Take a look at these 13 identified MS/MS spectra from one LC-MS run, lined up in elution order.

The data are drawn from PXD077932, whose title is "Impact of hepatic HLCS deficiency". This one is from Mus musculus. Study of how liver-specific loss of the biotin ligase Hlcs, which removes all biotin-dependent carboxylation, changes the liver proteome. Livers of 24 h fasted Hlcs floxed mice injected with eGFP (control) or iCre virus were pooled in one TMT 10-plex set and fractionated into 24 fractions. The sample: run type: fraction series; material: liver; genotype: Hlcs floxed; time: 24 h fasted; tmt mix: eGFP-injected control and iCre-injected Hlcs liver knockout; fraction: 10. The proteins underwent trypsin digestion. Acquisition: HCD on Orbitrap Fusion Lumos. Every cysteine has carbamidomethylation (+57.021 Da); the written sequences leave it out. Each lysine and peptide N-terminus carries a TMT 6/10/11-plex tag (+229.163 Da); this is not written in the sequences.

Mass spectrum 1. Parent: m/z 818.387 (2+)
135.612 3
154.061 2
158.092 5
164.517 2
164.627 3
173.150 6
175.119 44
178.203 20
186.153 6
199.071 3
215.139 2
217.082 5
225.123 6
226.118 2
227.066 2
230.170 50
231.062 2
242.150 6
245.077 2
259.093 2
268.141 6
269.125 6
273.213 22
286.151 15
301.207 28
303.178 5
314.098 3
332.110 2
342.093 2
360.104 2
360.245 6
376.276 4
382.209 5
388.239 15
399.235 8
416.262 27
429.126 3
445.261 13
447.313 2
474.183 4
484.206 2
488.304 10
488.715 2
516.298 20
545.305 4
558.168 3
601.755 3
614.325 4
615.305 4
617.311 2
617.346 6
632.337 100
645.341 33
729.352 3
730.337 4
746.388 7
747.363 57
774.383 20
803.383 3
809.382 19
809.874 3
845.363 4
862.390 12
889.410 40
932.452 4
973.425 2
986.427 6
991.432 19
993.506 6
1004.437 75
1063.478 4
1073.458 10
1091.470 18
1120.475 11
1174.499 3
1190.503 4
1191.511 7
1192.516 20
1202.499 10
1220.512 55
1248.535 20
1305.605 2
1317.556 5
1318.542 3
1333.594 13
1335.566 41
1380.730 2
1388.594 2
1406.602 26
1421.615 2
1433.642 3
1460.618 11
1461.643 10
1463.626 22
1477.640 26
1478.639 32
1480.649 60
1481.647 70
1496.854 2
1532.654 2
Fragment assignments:
175.119	y1 +R
303.178	y2 +Q
416.262	y3 +L
545.305	y4 +E
632.337	y5 +S
747.363	y6 +D
862.390	y7 +D
991.432	y8 +E
1120.475	y9 +E
1191.511	y10 +A
1248.535	y11 +G
1335.566	y12 +S
301.207	b1 +A
388.239	b2 +S
445.261	b3 +G
516.298	b4 +A
645.341	b5 +E
774.383	b6 +E
889.410	b7 +D
1004.437	b8 +D
1091.470	b9 +S
1220.512	b10 +E
1333.594	b11 +L
1461.643	b12 +Q
158.092	y1-NH3
286.151	y2-NH3
399.235	y3-NH3
614.325	y5-H2O
615.305	y5-NH3
729.352	y6-H2O
730.337	y6-NH3
845.363	y7-NH3
973.425	y8-H2O
1317.556	y12-H2O
1318.542	y12-NH3
986.427	b8-H2O
1073.458	b9-H2O
1202.499	b10-H2O
273.213	a1
360.245	a2
488.304	a4
617.346	a5
746.388	a6
1063.478	a9
1192.516	a10
1305.605	a11
809.382	prec-H2O^2+
809.874	prec-NH3^2+
199.071	internal-SE-H2O
217.082	internal-SE
227.066	internal-ED-H2O
231.062	internal-DD
242.150	internal-LQ
245.077	internal-ED
259.093	internal-EE
314.098	internal-DSE-H2O
332.110	internal-DSE
342.093	internal-EDD-H2O
360.104	internal-EDD
230.170	cleaved tag
Candidates, best first:
1. ASGAEEDDSELQR - 0.99
Share of listed intensity explained: 72%
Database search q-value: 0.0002

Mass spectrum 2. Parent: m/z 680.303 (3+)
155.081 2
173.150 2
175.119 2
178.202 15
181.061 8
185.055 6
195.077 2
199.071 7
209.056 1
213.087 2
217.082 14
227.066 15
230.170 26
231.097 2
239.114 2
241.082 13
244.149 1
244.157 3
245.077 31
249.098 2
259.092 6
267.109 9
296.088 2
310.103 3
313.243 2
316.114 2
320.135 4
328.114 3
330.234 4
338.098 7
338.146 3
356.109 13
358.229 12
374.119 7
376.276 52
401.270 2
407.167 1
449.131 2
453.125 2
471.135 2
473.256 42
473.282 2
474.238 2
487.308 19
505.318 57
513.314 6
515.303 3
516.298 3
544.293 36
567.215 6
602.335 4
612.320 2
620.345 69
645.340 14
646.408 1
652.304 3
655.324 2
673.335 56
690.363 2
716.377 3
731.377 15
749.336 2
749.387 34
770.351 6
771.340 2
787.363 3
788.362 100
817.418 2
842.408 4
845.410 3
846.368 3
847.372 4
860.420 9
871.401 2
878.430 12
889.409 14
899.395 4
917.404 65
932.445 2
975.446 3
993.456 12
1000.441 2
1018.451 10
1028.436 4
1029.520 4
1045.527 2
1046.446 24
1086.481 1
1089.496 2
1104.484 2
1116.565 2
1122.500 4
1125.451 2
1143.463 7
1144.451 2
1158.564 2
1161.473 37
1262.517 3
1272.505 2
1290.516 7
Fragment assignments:
376.276	y1 +K
505.318	y2 +E
620.345	y3 +D
749.387	y4 +E
878.430	y5 +E
993.456	y6 +D
1122.500	y7 +E
358.229	b1 +Q
473.256	b2 +D
544.293	b3 +A
673.335	b4 +E
788.362	b5 +D
917.404	b6 +E
1046.446	b7 +E
1161.473	b8 +D
1290.516	b9 +E
487.308	y2-H2O
244.157	y2-H2O^2+
602.335	y3-H2O
731.377	y4-H2O
860.420	y5-H2O
975.446	y6-H2O
1104.484	y7-H2O
655.324	b4-H2O
770.351	b5-H2O
771.340	b5-NH3
899.395	b6-H2O
1028.436	b7-H2O
1143.463	b8-H2O
1144.451	b8-NH3
1272.505	b9-H2O
330.234	a1
516.298	a3
645.340	a4
889.409	a6
1018.451	a7
1262.517	a9
217.082	internal-ED-CO
227.066	internal-ED-H2O
231.097	internal-EE-CO
241.082	internal-EE-H2O
245.077	internal-ED
259.092	internal-EE
316.114	internal-DAE
356.109	internal-EDE-H2O
374.119	internal-EDE
230.170	cleaved tag
Candidates, best first:
1. QDAEDEEDEEDEK - 0.99
Share of listed intensity explained: 84%
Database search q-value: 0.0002

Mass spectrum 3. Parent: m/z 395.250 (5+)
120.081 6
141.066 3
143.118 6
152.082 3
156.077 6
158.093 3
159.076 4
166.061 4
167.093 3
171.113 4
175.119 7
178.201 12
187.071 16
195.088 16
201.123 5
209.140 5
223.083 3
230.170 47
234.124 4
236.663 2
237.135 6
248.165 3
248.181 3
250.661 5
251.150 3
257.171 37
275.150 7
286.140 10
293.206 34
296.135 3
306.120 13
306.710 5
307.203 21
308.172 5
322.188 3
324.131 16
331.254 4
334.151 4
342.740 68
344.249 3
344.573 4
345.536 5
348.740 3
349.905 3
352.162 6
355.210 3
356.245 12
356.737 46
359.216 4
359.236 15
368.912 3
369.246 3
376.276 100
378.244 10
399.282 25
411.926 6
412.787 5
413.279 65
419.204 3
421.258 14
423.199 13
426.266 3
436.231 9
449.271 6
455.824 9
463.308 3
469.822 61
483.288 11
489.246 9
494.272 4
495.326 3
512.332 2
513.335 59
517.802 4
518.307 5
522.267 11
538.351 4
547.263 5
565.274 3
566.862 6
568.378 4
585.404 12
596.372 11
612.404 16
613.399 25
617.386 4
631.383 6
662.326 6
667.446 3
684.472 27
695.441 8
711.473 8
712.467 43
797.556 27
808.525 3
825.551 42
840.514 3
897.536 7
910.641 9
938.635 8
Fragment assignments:
376.276	y1 +K
513.335	y2 +H
257.171	y2^2+
612.404	y3 +V
711.473	y4 +V
840.514	y5 +E
897.536	y6 +G
449.271	y6^2+
517.802	y7^2+ +H
345.536	y7^3+
250.661	b3^2+ +RGG
613.399	b4 +L
307.203	b4^2+
712.467	b5 +V
356.737	b5^2+
825.551	b6 +L
413.279	b6^2+
938.635	b7 +I
469.822	b7^2+
538.351	b8^2+ +H
359.236	b8^3+
566.862	b9^2+ +G
378.244	b9^3+
631.383	b10^2+ +E
421.258	b10^3+
495.326	y2-H2O
426.266	b2-NH3
483.288	b3-NH3
596.372	b4-NH3
695.441	b5-NH3
808.525	b6-NH3
585.404	a4
684.472	a5
797.556	a6
910.641	a7
143.118	internal-GL-CO
159.076	internal-GE-CO
167.093	internal-HG-CO
171.113	internal-GL
187.071	internal-GE
195.088	internal-HG
209.140	internal-VH-CO
237.135	internal-VH
251.150	internal-IH
286.140	internal-GEV
306.120	internal-HGE-H2O
308.172	internal-IHG
324.131	internal-HGE
423.199	internal-HGEV
230.170	cleaved tag
518.307	y7^2+ M+1
Candidates, best first:
1. RGGLVLIHGEVVHK - 0.99
Share of listed intensity explained: 72%
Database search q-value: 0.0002

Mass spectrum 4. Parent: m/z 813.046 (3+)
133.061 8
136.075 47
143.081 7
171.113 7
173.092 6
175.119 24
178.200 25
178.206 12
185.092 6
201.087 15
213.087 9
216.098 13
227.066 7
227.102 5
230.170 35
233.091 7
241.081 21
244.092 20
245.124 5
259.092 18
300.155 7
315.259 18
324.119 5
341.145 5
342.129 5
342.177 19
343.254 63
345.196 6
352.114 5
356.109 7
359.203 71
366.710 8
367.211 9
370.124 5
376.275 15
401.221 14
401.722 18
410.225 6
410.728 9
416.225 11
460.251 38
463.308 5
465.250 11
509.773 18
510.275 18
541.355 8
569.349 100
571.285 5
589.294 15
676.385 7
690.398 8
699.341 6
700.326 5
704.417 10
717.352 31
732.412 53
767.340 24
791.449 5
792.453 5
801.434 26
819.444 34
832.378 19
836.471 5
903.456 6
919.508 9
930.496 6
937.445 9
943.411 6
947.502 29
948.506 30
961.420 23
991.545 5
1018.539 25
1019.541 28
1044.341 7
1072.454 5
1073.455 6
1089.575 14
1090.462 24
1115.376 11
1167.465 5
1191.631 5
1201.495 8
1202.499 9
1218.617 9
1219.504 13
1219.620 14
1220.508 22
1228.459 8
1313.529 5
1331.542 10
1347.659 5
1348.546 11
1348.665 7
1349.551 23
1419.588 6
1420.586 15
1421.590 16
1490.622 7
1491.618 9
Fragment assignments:
175.119	y1 +R
359.203	y3 +PS
460.251	y4 +T
589.294	y5 +E
717.352	y6 +Q
832.378	y7 +D
961.420	y8 +E
1090.462	y9 +E
1219.504	y10 +E
1348.546	y11 +E
1419.588	y12 +A
1490.622	y13 +A
343.254	b1 +L
569.349	b3 +PE
732.412	b4 +Y
819.444	b5 +S
947.502	b6 +Q
1018.539	b7 +A
1089.575	b8 +A
1218.617	b9 +E
1347.659	b10 +E
245.124	y2-NH3
342.177	y3-NH3
571.285	y5-H2O
699.341	y6-H2O
700.326	y6-NH3
943.411	y8-H2O
1072.454	y9-H2O
1201.495	y10-H2O
801.434	b5-H2O
315.259	a1
541.355	a3
704.417	a4
791.449	a5
919.508	a6
143.081	internal-AA
173.092	internal-AE-CO
185.092	internal-PS
201.087	internal-AE
216.098	internal-SQ
227.102	internal-PE
241.081	internal-EE-H2O
244.092	internal-DQ
259.092	internal-EE
136.075	immonium Y
230.170	cleaved tag
948.506	b6 M+1
1019.541	b7 M+1
1073.455	y9-H2O M+1
1202.499	y10-H2O M+1
1348.665	b10 M+1
1491.618	y13 M+1
Candidates, best first:
1. LPEYSQAAEEEEDQETPSR - 0.99
Share of listed intensity explained: 68%
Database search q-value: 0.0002

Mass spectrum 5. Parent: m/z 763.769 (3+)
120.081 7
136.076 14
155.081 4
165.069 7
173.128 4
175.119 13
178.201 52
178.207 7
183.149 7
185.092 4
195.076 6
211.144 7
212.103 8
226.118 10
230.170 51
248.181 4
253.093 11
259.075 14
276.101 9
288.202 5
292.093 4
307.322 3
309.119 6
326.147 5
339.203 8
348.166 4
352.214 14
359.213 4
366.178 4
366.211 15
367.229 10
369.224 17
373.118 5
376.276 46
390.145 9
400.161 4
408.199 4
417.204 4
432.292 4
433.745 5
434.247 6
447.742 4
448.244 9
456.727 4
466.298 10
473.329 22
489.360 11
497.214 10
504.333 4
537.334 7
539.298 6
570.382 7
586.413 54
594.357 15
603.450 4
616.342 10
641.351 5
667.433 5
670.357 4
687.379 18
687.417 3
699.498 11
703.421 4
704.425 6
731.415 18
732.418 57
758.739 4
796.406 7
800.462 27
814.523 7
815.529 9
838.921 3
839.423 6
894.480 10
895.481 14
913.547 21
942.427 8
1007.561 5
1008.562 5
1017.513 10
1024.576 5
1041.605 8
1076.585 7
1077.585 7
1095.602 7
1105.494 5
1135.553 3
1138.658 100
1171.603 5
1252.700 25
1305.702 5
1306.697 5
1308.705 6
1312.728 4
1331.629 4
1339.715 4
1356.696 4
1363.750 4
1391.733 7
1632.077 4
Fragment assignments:
376.276	y1 +K
489.360	y2 +L
586.413	y3 +P
699.498	y4 +I
814.523	y5 +D
367.229	b1 +H
466.298	b2 +V
537.334	b3 +A
594.357	b4 +G
731.415	b5 +H
366.211	b5^2+
894.480	b6 +Y
447.742	b6^2+
1007.561	b7 +I
1076.585	b8-H2O
703.421	a5
366.178	internal-HDI
400.161	internal-FHD
497.214	internal-PFHD
120.081	immonium F
136.076	immonium Y
230.170	cleaved tag
1008.562	b7 M+1
1077.585	b8-H2O M+1
Candidates, best first:
1. HVAGHYISPFHDIPLK - 0.99
Share of listed intensity explained: 31%
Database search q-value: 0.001

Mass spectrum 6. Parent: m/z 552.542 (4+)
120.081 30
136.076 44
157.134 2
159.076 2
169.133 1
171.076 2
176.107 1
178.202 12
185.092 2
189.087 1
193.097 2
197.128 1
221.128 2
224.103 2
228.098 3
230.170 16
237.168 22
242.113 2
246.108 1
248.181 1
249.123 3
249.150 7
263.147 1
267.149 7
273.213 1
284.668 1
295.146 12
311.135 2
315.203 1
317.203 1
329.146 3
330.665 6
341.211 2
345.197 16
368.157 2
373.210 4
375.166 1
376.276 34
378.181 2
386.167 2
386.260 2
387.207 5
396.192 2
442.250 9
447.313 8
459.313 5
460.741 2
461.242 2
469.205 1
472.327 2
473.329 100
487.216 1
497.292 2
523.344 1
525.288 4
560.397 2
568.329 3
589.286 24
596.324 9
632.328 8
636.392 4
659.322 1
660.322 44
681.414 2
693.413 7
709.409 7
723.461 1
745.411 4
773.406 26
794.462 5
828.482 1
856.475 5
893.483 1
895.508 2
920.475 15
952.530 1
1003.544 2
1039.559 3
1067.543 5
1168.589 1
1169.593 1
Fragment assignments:
376.276	y1 +K
473.329	y2 +P
237.168	y2^2+
636.392	y3 +Y
693.413	y4 +G
794.462	y5 +T
895.508	y6 +T
952.530	y7 +G
1039.559	y8 +S
345.197	b1 +D
442.250	b2 +P
589.286	b3 +M(ox)
660.322	b4 +A
773.406	b5 +I
920.475	b6 +F
1067.543	b7 +F
1168.589	b8 +T
525.288	b3-CH4SO
596.324	b4-CH4SO
709.409	b5-CH4SO
856.475	b6-CH4SO
1003.544	b7-CH4SO
317.203	a1
632.328	a4
745.411	a5
159.076	internal-GT
171.076	internal-TS-H2O
189.087	internal-TS
221.128	internal-FT-CO
228.098	internal-TSG-H2O
246.108	internal-TSG
249.123	internal-FT
267.149	internal-FF-CO
295.146	internal-FF
378.181	internal-FFT-H2O
396.192	internal-FFT
120.081	immonium F
136.076	immonium Y
230.170	cleaved tag
1169.593	b8 M+1
Candidates, best first:
1. DPM(ox)AIFFTSGTTGYPK - 0.99
Share of listed intensity explained: 82%
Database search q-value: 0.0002

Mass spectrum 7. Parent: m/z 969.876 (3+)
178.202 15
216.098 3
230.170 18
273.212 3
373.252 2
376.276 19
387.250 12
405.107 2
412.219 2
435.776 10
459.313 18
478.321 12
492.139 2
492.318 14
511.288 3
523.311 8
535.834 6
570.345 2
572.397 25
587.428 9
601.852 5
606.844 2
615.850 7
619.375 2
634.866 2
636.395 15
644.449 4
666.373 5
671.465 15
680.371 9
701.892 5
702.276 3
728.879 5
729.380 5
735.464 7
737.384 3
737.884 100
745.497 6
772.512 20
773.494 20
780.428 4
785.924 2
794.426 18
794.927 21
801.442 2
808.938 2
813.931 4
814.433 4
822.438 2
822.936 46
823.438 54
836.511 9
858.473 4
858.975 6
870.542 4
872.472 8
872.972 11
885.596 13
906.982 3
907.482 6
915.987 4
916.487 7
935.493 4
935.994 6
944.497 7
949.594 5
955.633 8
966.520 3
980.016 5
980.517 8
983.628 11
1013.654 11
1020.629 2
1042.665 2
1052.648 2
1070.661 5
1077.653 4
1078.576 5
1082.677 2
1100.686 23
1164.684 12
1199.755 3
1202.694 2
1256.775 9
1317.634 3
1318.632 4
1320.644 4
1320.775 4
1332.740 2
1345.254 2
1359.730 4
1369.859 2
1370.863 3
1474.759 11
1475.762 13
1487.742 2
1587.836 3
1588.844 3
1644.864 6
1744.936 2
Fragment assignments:
376.276	y1 +K
523.311	y2 +M(ox)
636.395	y3 +L
735.464	y4 +V
836.511	y5 +T
949.594	y6 +L
1020.629	y7 +A
1077.653	y8 +G
1164.684	y9 +S
1320.775	y11 +GV
587.428	b1 +K
644.449	b2 +G
773.494	b3 +E
387.250	b3^2+
870.542	b4 +P
435.776	b4^2+
983.628	b5 +I
492.318	b5^2+
1070.661	b6 +S
535.834	b6^2+
615.850	b7^2+ +C
1359.730	b8 +E
680.371	b8^2+
1474.759	b9 +D
737.884	b9^2+
1587.836	b10 +L
794.426	b10^2+
1644.864	b11 +G
822.936	b11^2+
872.472	b12^2+ +V
915.987	b13^2+ +S
944.497	b14^2+ +G
980.016	b15^2+ +A
459.313	y2-CH4SO
572.397	y3-CH4SO
671.465	y4-CH4SO
772.512	y5-CH4SO
885.596	y6-CH4SO
1013.654	y8-CH4SO
1100.686	y9-CH4SO
1199.755	y10-CH4SO
1256.775	y11-CH4SO
1369.859	y12-CH4SO
1052.648	b6-H2O
606.844	b7-H2O^2+
728.879	b9-H2O^2+
813.931	b11-H2O^2+
906.982	b13-H2O^2+
907.482	b13-NH3^2+
935.493	b14-H2O^2+
1078.576	b17-NH3^2+
745.497	a3
955.633	a5
1042.665	a6
216.098	internal-SGA
405.107	internal-CED
492.139	internal-SCED
702.276	internal-PISCED
230.170	cleaved tag
729.380	b9-H2O^2+ M+1
794.927	b10^2+ M+1
814.433	b11-H2O^2+ M+1
823.438	b11^2+ M+1
872.972	b12^2+ M+1
916.487	b13^2+ M+1
935.994	b14-H2O^2+ M+1
980.517	b15^2+ M+1
1370.863	y12-CH4SO M+1
1475.762	b9 M+1
1588.844	b10 M+1
Candidates, best first:
1. KGEPISCEDLGVSGALTVLM(ox)K - 0.99
Share of listed intensity explained: 87%
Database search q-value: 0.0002

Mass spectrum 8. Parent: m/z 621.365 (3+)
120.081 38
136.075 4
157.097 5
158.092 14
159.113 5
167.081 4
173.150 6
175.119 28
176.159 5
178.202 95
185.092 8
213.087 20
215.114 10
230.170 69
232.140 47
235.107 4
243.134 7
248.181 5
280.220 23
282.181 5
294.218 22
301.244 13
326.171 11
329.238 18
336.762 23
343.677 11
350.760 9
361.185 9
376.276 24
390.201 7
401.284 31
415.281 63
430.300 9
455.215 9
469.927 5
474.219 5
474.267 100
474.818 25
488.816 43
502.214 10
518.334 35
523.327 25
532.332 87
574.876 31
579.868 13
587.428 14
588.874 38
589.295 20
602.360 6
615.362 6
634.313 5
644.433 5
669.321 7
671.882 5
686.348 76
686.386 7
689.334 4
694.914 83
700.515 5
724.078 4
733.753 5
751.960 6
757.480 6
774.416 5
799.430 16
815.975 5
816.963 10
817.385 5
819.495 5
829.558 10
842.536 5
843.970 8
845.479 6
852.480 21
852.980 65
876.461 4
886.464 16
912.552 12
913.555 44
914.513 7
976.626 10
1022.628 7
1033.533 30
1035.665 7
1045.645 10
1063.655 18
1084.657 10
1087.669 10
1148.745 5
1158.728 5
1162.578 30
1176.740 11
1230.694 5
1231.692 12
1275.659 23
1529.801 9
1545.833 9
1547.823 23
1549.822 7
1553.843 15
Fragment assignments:
175.119	y1 +R
232.140	y2 +G
361.185	y3 +E
474.267	y4 +L
589.295	y5 +D
686.348	y6 +P
343.677	y6^2+
799.430	y7 +L
886.464	y8 +S
1033.533	y9 +F
1162.578	y10 +E
1275.659	y11 +I
587.428	b1 +K
294.218	b1^2+
700.515	b2 +I
350.760	b2^2+
829.558	b3 +E
415.281	b3^2+
976.626	b4 +F
488.816	b4^2+
1063.655	b5 +S
532.332	b5^2+
1176.740	b6 +L
588.874	b6^2+
694.914	b8^2+ +PD
815.975	b10^2+ +LE
158.092	y1-NH3
215.114	y2-NH3
669.321	y6-NH3
1045.645	b5-H2O
523.327	b5-H2O^2+
1158.728	b6-H2O
579.868	b6-H2O^2+
1035.665	a5
1148.745	a6
615.362	prec-H2O^3+
185.092	internal-PD-CO
213.087	internal-PD
235.107	internal-FS
243.134	internal-IE
326.171	internal-LPD
390.201	internal-IEF
455.215	internal-PDLE
120.081	immonium F
230.170	cleaved tag
Candidates, best first:
1. KIEFSLPDLEGR - 0.99
Share of listed intensity explained: 60%
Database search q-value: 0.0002

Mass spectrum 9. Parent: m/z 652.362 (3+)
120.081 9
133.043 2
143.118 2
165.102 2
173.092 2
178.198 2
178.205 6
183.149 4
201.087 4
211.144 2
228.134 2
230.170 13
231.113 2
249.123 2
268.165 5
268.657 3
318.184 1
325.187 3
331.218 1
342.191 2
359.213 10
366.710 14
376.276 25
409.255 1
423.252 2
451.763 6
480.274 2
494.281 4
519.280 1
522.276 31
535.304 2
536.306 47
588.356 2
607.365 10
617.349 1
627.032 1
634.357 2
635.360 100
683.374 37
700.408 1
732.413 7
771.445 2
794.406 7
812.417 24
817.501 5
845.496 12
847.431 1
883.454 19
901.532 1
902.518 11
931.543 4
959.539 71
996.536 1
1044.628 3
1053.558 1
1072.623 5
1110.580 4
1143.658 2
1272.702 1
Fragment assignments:
376.276	y1 +K
536.306	y2 +C
268.657	y2^2+
683.374	y3 +F
342.191	y3^2+
812.417	y4 +E
883.454	y5 +A
996.536	y6 +L
1053.558	y7 +G
1110.580	y8 +G
359.213	b1 +E
522.276	b2 +Y
635.360	b3 +L
732.413	b4 +P
845.496	b5 +I
902.518	b6 +G
959.539	b7 +G
1072.623	b8 +L
1143.658	b9 +A
1272.702	b10 +E
519.280	y2-NH3
794.406	y4-H2O
617.349	b3-H2O
331.218	a1
494.281	a2
607.365	a3
817.501	a5
931.543	a7
1044.628	a8
173.092	internal-AE-CO
183.149	internal-LP-CO
201.087	internal-AE
211.144	internal-LP
228.134	internal-IGG
268.165	internal-PIG
325.187	internal-PIGG
120.081	immonium F
133.043	immonium C(cam)
230.170	cleaved tag
Candidates, best first:
1. EYLPIGGLAEFCK - 0.99
Share of listed intensity explained: 90%
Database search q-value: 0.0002

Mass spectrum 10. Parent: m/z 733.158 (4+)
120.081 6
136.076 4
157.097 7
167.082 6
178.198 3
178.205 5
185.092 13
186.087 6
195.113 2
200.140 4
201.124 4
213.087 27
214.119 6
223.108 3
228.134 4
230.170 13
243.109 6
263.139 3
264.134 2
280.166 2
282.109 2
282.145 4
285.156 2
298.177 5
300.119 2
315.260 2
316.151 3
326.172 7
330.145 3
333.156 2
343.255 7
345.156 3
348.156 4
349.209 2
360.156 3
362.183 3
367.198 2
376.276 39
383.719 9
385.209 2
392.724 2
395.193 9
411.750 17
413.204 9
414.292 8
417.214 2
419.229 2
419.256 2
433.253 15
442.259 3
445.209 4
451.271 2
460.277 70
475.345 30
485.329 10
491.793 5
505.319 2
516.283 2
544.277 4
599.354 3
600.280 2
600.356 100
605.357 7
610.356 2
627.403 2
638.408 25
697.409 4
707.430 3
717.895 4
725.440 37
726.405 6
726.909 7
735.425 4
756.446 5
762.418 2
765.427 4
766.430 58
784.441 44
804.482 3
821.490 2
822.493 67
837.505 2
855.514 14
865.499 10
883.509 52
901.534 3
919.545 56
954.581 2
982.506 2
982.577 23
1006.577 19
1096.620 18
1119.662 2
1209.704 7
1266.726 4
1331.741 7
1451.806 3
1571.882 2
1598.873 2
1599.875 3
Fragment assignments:
376.276	y1 +K
475.345	y2 +V
638.408	y3 +Y
725.440	y4 +S
822.493	y5 +P
411.750	y5^2+
919.545	y6 +P
460.277	y6^2+
1006.577	y7 +S
1119.662	y8 +I
1331.741	y10 +PD
343.255	b1 +L
414.292	b2 +A
485.329	b3 +A
600.356	b4 +D
697.409	b5 +P
784.441	b6 +S
883.509	b7 +V
982.577	b8 +V
1096.620	b9 +N
1209.704	b10 +L
1266.726	b11 +G
1451.806	b13 +QG
1598.873	b14 +F
707.430	y4-H2O
804.482	y5-H2O
901.534	y6-H2O
451.271	y6-H2O^2+
766.430	b6-H2O
865.499	b7-H2O
315.260	a1
756.446	a6
855.514	a7
954.581	a8
157.097	internal-PS-CO
167.082	internal-PS-H2O
185.092	internal-PS
186.087	internal-GQ
195.113	internal-PP
200.140	internal-NL-CO
201.124	internal-IS
213.087	internal-DP
214.119	internal-VN
228.134	internal-NL
243.109	internal-GQG
263.139	internal-YV
264.134	internal-SPP-H2O
280.166	internal-ISP-H2O
282.109	internal-DPS-H2O
282.145	internal-SPP
285.156	internal-NLG
298.177	internal-ISP
300.119	internal-DPS
316.151	internal-DIS
326.172	internal-PDI
330.145	internal-PSY-H2O
333.156	internal-QGF
348.156	internal-PSY
360.156	internal-FPD
413.204	internal-PDIS
445.209	internal-PPSY
544.277	internal-PPSYV
610.356	internal-PSVVNL
120.081	immonium F
136.076	immonium Y
230.170	cleaved tag
1599.875	b14 M+1
Candidates, best first:
1. LAADPSVVNLGQGFPDISPPSYVK - 0.99
Share of listed intensity explained: 88%
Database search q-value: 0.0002

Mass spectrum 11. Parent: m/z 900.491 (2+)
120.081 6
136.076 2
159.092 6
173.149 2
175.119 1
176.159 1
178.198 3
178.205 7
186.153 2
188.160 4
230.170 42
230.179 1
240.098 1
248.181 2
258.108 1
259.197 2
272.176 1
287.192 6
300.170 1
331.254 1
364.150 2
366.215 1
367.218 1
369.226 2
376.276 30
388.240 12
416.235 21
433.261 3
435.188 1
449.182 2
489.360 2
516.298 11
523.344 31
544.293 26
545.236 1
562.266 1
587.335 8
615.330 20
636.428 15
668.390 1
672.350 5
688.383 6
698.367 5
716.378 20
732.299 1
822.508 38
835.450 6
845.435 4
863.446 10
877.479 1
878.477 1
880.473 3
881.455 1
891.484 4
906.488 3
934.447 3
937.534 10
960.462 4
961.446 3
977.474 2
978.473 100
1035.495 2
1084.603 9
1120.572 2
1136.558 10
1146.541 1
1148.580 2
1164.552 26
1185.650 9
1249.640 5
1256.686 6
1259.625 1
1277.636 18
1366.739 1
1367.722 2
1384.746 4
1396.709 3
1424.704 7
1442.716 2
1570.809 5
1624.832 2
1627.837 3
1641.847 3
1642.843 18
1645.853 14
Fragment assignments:
376.276	y1 +K
523.344	y2 +F
636.428	y3 +L
822.508	y4 +W
937.534	y5 +D
1084.603	y6 +F
1185.650	y7 +T
1256.686	y8 +A
1384.746	y9 +Q
287.192	b1 +G
416.235	b2 +E
544.293	b3 +Q
615.330	b4 +A
716.378	b5 +T
863.446	b6 +F
978.473	b7 +D
1164.552	b8 +W
1277.636	b9 +L
1424.704	b10 +F
1366.739	y9-H2O
1367.722	y9-NH3
698.367	b5-H2O
845.435	b6-H2O
960.462	b7-H2O
961.446	b7-NH3
1146.541	b8-H2O
1259.625	b9-H2O
259.197	a1
388.240	a2
516.298	a3
587.335	a4
688.383	a5
835.450	a6
1136.558	a8
1249.640	a9
1396.709	a10
891.484	prec-H2O^2+
240.098	internal-EQ-H2O
258.108	internal-EQ
272.176	internal-WL-CO
300.170	internal-WL
364.150	internal-TFD
435.188	internal-ATFD
449.182	internal-FDW
562.266	internal-FDWL
120.081	immonium F
159.092	immonium W
230.170	cleaved tag
Candidates, best first:
1. GEQATFDWLFK - 0.99
Share of listed intensity explained: 83%
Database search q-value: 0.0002

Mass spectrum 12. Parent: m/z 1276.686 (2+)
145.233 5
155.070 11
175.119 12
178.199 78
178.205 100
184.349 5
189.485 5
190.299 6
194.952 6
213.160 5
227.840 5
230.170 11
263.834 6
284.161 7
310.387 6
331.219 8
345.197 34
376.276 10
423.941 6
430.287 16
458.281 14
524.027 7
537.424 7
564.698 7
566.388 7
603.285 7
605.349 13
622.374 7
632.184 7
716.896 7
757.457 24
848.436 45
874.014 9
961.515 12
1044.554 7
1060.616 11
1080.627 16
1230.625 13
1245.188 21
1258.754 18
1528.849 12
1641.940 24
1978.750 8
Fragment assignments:
175.119	y1 +R
757.457	y7
1060.616	y10 +FGV
1258.754	y12 +VV
345.197	b1 +D
458.281	b2 +L
605.349	b3 +F
848.436	b5 +QD
961.515	b6 +L
1044.554	b7-CH4SO
1230.625	b9-CH4SO
430.287	a2
284.161	internal-VPS
230.170	cleaved tag
Candidates, best first:
1. DLFQDLM(ox)ADVVFGVPSVIVSR - 0.90
Share of listed intensity explained: 37%
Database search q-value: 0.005

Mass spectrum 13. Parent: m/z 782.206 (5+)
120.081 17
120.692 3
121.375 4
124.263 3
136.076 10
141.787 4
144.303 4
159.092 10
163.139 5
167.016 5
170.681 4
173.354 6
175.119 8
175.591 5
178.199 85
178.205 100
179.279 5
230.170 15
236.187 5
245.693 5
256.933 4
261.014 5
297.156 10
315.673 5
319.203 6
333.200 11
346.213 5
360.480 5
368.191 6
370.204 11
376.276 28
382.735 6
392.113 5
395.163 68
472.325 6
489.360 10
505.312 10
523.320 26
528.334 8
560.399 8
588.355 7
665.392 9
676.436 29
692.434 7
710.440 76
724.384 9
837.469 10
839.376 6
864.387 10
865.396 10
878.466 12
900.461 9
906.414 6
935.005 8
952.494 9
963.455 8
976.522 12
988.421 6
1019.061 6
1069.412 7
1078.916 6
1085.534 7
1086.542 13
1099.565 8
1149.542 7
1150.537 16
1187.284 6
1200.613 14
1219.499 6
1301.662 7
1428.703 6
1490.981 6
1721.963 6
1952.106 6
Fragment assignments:
175.119	y1 +R
724.384	y7
837.469	y8 +L
952.494	y9 +D
1099.565	y10 +F
1200.613	y11 +T
1301.662	y12 +T
528.334	b3 +LGQ
665.392	b4 +H
333.200	b4^2+
382.735	b5^2+ +V
878.466	b14^2+
935.005	b15^2+ +L
976.522	b16-H2O^2+
120.081	immonium F
230.170	cleaved tag
Candidates, best first:
1. LGQHVPTLHPTSEELTIAGM(ox)TFTTFDLGGHVQAR - 0.90
Share of listed intensity explained: 18%
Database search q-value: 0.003